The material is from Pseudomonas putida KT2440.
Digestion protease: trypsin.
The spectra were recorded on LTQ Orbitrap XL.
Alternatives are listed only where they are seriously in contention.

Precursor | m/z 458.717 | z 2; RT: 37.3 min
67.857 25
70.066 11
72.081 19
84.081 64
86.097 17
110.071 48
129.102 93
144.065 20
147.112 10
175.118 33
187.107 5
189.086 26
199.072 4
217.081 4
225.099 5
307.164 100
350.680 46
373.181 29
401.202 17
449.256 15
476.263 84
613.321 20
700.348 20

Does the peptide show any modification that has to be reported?
No.

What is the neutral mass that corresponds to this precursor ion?
Computed: 915.419 Da. Method: (m/z − 1.00728) × 2.

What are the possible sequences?
DTSHGMIR
Reliability: 99%

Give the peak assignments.
y5++: 307.16
y4: 476.26
Imm-H: 110.07
y6++: 350.68
y1: 175.12
a2: 189.09
y5: 613.32
y6: 700.35
Imm-L/I: 86.10
y7++: 401.20
int. SH: 225.10
b2: 217.08
b2-H2O: 199.07